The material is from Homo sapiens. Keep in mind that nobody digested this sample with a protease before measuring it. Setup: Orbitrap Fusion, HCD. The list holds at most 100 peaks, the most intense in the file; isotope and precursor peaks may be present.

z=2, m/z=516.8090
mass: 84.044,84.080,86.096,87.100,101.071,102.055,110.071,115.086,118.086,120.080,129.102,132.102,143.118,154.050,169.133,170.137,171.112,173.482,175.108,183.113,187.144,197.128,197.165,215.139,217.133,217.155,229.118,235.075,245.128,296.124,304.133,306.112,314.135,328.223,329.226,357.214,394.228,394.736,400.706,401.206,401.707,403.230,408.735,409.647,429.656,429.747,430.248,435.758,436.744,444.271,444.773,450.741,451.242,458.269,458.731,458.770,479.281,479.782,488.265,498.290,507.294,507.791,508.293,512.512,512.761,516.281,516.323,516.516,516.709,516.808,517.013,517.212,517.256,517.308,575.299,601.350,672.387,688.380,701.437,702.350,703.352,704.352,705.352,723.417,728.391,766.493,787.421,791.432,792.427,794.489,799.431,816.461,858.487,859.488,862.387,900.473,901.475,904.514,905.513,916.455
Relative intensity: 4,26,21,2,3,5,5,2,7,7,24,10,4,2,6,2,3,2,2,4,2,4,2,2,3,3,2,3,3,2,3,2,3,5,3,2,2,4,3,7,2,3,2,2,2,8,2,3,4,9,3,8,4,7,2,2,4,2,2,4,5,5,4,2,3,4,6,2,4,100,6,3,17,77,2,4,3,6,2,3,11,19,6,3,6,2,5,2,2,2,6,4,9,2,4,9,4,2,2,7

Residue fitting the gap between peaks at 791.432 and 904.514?
With a residue mass of 113.084, leucine or isoleucine (L/I) matches the gap of 113.082.

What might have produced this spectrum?
KLDKSPFVV, probability 0.99

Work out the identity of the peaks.
516.808 parent 2+ | 84.080 imm K-NH3 | 86.096 imm L/I | 458.269 b8 2+ | 118.086 y1 | 120.080 imm F | 799.431 b7-NH3 | 816.461 b7 | 217.155 y2 | 904.514 y8 | 408.735 b7 2+ | 905.513 y8 iso1 | 357.214 b3 | 458.770 b8 2+ iso1 | 791.432 y7 | 87.100 imm L/I iso1

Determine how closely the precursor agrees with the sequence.
The calculated m/z is 516.8080, so the error is +1.9 ppm.

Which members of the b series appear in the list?
b3, b7 and b8.